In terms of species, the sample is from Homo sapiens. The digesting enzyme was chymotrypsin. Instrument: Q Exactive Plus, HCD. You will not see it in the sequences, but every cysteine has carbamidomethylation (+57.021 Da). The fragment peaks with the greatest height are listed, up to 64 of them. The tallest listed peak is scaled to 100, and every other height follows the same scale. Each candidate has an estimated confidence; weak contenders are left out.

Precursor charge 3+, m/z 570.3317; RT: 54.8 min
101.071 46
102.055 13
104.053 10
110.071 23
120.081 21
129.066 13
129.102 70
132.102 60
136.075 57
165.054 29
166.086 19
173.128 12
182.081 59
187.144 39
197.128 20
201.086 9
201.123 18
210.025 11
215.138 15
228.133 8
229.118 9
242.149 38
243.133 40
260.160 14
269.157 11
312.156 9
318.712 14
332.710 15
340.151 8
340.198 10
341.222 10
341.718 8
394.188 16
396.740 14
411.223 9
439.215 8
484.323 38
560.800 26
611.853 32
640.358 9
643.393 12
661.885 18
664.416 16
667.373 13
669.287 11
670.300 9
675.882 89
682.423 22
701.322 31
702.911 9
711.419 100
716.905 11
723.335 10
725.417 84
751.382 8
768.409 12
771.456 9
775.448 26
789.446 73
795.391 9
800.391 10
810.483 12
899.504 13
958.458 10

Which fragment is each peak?
132.102 -> y1 | 260.160 -> y2 | 643.393 -> y5 | 899.504 -> y7 | 484.323 -> b4 | 682.423 -> b6 | 341.718 -> b6 2+ | 810.483 -> b7 | 611.853 -> b10 2+ | 675.882 -> b11 2+ | 725.417 -> b12 2+ | 789.446 -> b13 2+ | 242.149 -> y2-H2O | 243.133 -> y2-NH3 | 664.416 -> b6-H2O | 332.710 -> b6-H2O 2+ | 396.740 -> b7-H2O 2+ | 667.373 -> b11-NH3 2+ | 716.905 -> b12-NH3 2+ | 101.071 -> immonium Q

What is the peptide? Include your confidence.
LRITPTQQQRQVQL
Confidence: 99%